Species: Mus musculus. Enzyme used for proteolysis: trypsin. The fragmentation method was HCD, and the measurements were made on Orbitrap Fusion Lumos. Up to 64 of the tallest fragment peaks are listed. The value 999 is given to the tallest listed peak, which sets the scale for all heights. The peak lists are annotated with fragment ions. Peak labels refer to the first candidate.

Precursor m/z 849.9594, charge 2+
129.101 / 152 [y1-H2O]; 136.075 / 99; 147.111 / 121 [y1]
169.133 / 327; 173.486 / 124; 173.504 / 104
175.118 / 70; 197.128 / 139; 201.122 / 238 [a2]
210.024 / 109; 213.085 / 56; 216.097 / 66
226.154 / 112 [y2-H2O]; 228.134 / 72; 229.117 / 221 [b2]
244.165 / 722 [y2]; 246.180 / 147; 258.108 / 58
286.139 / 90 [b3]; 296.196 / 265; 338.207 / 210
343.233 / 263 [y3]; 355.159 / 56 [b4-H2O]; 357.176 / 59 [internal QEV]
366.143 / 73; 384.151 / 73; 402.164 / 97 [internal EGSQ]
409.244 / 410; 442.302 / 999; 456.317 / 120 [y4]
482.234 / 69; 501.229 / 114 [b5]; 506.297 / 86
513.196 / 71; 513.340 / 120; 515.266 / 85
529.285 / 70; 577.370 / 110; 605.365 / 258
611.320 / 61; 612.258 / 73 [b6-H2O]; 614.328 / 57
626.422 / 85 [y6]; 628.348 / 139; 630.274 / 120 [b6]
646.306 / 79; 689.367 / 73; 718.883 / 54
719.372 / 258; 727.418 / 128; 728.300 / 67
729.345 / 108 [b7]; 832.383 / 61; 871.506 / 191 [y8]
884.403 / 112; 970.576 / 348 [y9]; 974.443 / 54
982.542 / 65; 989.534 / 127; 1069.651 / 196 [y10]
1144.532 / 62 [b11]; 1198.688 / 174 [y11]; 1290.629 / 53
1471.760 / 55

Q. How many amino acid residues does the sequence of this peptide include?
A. Residue count: 16.

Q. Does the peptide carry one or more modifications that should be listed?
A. No, none to report.

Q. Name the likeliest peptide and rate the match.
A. VEGSQEVVNMAVIVPK, 99%

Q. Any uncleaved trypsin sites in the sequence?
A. Zero missed sites.

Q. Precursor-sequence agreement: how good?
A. The deviation from the calculated m/z of 849.9584 is +1.2 ppm.

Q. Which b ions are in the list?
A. b2, b3, b5, b6, b7 and b11.

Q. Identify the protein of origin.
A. WD repeat and FYVE domain-containing protein 2 (Wdfy2, Q8BUB4), residues 20 to 35.